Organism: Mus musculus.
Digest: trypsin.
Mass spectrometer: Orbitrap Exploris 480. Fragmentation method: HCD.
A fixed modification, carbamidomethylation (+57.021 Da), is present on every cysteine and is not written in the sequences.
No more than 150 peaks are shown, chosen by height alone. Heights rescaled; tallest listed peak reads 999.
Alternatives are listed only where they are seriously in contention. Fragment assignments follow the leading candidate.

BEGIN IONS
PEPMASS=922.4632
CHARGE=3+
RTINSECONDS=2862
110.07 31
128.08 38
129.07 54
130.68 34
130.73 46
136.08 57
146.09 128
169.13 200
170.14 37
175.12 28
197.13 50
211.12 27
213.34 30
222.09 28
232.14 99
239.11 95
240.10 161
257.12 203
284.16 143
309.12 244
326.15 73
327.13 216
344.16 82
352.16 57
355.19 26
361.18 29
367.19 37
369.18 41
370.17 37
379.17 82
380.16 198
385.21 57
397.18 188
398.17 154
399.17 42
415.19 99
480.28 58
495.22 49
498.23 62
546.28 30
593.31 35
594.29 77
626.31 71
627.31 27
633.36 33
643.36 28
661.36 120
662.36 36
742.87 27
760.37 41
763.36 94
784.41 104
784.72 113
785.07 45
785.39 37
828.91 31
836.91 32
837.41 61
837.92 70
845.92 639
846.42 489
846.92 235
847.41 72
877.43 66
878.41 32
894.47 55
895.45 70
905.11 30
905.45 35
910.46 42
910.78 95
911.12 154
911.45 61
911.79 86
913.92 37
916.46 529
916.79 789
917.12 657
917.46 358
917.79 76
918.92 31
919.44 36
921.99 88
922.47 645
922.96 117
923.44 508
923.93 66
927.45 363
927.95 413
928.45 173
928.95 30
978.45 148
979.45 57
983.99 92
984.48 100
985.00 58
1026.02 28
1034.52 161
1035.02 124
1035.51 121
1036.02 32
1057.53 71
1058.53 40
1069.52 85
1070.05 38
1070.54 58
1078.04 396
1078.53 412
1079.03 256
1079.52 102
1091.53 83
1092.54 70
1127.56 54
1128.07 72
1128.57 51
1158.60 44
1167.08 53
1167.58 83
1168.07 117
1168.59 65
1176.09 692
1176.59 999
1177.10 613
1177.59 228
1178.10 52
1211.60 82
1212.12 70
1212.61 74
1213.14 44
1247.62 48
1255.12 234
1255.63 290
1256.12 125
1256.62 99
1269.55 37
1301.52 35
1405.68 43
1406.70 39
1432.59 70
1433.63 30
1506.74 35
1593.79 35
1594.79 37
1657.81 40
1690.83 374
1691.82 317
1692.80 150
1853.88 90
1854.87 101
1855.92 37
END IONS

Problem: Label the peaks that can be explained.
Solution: 1176.59: y21²⁺ 13C | 916.79: precursor-H2O³⁺ 13C | 1176.09: y21²⁺ | 917.12: precursor-H2O³⁺ 13C2 | 845.92: y15²⁺ | 1177.10: y21²⁺ 13C2 | 916.46: precursor-H2O³⁺ | 846.42: y15²⁺ 13C | 927.95: y16²⁺ 13C | 1078.53: y19²⁺ 13C | 1078.04: y19²⁺ | 1690.83: y15 | 927.45: y16²⁺ | 917.46: precursor-H2O³⁺ 13C3 | 1691.82: y15 13C | 1255.63: y23²⁺ 13C | 1079.03: y19²⁺ 13C2 | 846.92: y15²⁺ 13C2 | 1255.12: y23²⁺ | 1177.59: y21²⁺ 13C3 | 327.13: b3-NH3 | 257.12: b2 | 169.13: int. PV-CO | 397.18: b4-H2O | 928.45: y16²⁺ 13C2 | 1034.52: y18²⁺ | 240.10: b2-NH3 | 398.17: b4-NH3 | 978.45: y8 | 284.16: int. PVS | 1035.02: y18²⁺ 13C | 1854.87: y16 13C | 232.14: y2 | 415.19: b4 | 239.11: b2-H2O | 763.36: y6 | 983.99: y17²⁺ | 1853.88: y16 | 1069.52: y19-NH3²⁺ | 1167.58: y21-NH3²⁺ | 1091.53: y9 | 344.16: b3 | 1211.60: y22²⁺ | 594.29: b6-NH3 | 1212.61: y22²⁺ 13C2 | 326.15: b3-H2O | 1128.07: y20²⁺ 13C | 626.31: y5 | 1057.53: b10-H2O | 1212.12: y22²⁺ 13C | 1092.54: y9 13C | 895.45: b9-NH3 | 498.23: y4 | 837.41: y15-NH3²⁺ | 136.08: Y immonium | 979.45: y8 13C | 385.21: int. PVST | 894.47: b9-H2O | 1127.56: y20²⁺ | 1167.08: y21-H2O²⁺ | 1128.57: y20²⁺ 13C2 | 197.13: int. PV | 495.22: b5-NH3 | 1405.68: y12 | 399.17: b4-NH3 13C | 1058.53: b10-H2O 13C | 1657.81: b16-NH3 | 1406.70: y12 13C | 1594.79: y14 13C | 170.14: int. PV-CO 13C | 1506.74: y13 | 593.31: b6-H2O | 1593.79: y14 | 836.91: y15-H2O²⁺ | 110.07: H immonium | 918.92: y16-NH3²⁺ | 928.95: y16²⁺ 13C3 | 361.18: y3 | 175.12: y1 | 627.31: y5 13C

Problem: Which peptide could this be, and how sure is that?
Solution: QQSAPVSTLYPSTSNLLTNHQHEGR
Posterior probability: 99%

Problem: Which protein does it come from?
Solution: Signal transducing adapter molecule 1 (Stam, P70297), residues 189 to 213.

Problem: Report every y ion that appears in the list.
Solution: y1, y2, y3, y4, y5, y6, y8, y9, y12, y13, y14, y15, y16, y17, y18, y19, y20, y21, y22 and y23.